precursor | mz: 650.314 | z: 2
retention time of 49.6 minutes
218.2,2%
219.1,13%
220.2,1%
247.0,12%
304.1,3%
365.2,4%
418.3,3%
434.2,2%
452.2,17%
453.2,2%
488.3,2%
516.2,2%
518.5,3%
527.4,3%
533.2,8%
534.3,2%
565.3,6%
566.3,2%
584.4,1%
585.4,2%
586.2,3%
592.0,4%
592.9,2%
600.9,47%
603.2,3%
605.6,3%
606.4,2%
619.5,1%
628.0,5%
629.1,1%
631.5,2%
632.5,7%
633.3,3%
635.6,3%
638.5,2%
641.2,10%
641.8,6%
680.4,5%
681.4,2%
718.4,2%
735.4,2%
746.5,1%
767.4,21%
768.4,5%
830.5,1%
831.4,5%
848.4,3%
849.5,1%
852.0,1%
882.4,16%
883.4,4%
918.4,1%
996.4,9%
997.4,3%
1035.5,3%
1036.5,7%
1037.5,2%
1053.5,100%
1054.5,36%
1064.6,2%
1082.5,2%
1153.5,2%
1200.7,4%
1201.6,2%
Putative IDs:
  VFGNDSDISFAK 0.99
Mods: none
Explained intensity: 85%
Bonds covered: 11 of 11
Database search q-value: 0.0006
Neutral mass: 1298.613 Da
Residues the ladder does not order: none
Peak annotations:
1053.5  y10
600.9  y11^2
1054.5  y10 isotope
767.4  y7
452.2  y4
882.4  y8
219.1  a2
247.0  b2
641.2  parent-H2O^2
996.4  y9
533.2  b5
1036.5  y10-NH3
565.3  y5
831.4  b8-NH3
768.4  y7 isotope
680.4  y6
365.2  y3
883.4  y8 isotope
1200.7  y11
603.2  b6-NH3
848.4  b8
1035.5  y10-H2O
304.1  b3
418.3  b4
527.4  y10^2
997.4  y9 isotope
735.4  b7
1153.5  b11
1037.5  y10-NH3 isotope
218.2  y2
566.3  y5 isotope
534.3  b5 isotope
453.2  y4 isotope
681.4  y6 isotope
1082.5  b10
1201.6  y11 isotope
849.5  b8 isotope

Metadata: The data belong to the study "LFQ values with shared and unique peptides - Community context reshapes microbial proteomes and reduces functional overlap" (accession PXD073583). Sample details: medium: YCFA medium. Cleavage enzyme: trypsin. The method of fragmentation was CID. Fragment masses are of low resolution, good to about 0.5 m/z.